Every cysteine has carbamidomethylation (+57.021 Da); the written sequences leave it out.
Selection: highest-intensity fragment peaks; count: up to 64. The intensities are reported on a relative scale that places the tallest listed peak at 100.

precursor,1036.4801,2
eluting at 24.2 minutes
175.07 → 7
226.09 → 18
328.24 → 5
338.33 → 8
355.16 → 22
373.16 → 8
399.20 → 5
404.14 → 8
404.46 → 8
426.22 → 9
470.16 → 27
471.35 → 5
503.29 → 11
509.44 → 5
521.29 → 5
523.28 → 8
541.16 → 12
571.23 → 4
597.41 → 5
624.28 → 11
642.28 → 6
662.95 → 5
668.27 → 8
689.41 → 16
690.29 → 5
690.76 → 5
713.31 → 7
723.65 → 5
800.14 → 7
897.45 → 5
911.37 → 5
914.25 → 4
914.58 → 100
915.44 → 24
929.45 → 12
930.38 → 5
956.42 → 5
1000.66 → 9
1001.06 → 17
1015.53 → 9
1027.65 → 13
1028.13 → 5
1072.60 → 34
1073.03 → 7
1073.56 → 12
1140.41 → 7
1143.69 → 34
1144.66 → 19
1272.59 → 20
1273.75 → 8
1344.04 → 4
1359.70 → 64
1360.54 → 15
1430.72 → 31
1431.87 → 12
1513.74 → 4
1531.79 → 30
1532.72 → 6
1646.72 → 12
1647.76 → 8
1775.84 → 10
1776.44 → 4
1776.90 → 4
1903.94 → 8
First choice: APQEDTASEAGTPQGEVQTR - firm
Mods: none
Molecular formula: C83H134N26O36
Monoisotopic mass: 2070.9454 Da
Precursor error: +0.1 ppm
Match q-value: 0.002
Source protein: RNA-binding protein Raly (Raly, Q64012)
Location: 263-282
Taxon: Mus musculus
Precursor neutral mass: 2070.946 Da
Termini: one end was not made by the enzyme
Order not shown by the fragments: P13-Q14, G15-E16, Q18-T19
Fragment ions:
m/z 175.07: y1
m/z 404.14: y3
m/z 426.22: b4
m/z 503.29: y4
m/z 523.28: b5-H2O
m/z 541.16: b5
m/z 624.28: b6-H2O
m/z 642.28: b6
m/z 689.41: y6
m/z 690.29: y6 isotope
m/z 713.31: b7
m/z 897.45: y8-NH3
m/z 911.37: b9-H2O
m/z 914.58: y8
m/z 915.44: y8 isotope
m/z 929.45: b9
m/z 930.38: b9 isotope
m/z 1001.06: y19(2+)
m/z 1015.53: y9
m/z 1027.65: precursor-H2O(2+)
m/z 1072.60: y10
m/z 1140.41: b12-H2O
m/z 1143.69: y11
m/z 1144.66: y11 isotope
m/z 1272.59: y12
m/z 1273.75: y12 isotope
m/z 1359.70: y13
m/z 1360.54: y13 isotope
m/z 1430.72: y14
m/z 1431.87: y14 isotope
m/z 1513.74: y15-H2O
m/z 1531.79: y15
m/z 1532.72: y15 isotope
m/z 1646.72: y16
m/z 1647.76: y16 isotope
m/z 1775.84: y17
m/z 1903.94: y18

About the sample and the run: The sample material stems from Mus musculus. Sample details: strain: embryonic stem cells; material: nuclear extract; genotype: FLAG-BMAL1 expressing; treatment: anti-FLAG immunoprecipitation; extract: anti-FLAG pull-down, on-bead tryptic digest. Cleavage enzyme: trypsin. Mass spectrometer LTQ Orbitrap, fragmentation HCD. Fragment masses are of low resolution, good to about 0.5 m/z.